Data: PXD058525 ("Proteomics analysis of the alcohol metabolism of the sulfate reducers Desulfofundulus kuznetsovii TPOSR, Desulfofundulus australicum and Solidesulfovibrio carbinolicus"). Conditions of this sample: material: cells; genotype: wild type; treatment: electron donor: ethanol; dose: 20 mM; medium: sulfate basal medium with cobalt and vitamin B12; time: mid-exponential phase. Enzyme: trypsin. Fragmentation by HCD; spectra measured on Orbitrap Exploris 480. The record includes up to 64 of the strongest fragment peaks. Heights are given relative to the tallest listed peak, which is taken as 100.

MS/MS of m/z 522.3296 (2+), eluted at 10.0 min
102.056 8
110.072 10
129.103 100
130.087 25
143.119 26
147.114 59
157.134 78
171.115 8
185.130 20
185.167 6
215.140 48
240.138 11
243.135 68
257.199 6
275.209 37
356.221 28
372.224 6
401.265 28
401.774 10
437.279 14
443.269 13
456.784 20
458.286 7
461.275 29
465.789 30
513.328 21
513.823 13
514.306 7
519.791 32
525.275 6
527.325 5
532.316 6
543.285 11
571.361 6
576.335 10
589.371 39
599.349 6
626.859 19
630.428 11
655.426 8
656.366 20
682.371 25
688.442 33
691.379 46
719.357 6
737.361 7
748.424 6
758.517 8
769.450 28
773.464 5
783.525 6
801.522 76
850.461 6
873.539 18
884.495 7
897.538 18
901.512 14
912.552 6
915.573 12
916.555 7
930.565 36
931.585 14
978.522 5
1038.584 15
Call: GLDKEILKK
Probability correct: 70%
Alternative assignments: LGDKEILKK, probability 25%
Precursor neutral mass: 1042.645 Da
Labelled peaks, taking the likeliest candidate:
ion	m/z
Imm-E	102.056
y1-H2O	129.103
y1-NH3	130.087
a2	143.119
y1	147.114
b2	171.115
y2-H2O	257.199
y2	275.209
internal EIL	356.221
y7^2+	437.279
precursor-H2O^2+	513.328
precursor-NH3^2+	513.823
b5-H2O	525.275
b5	543.285
y5	630.428
b6	656.366
y6	758.517
b7	769.450
y7	873.539
b8	897.538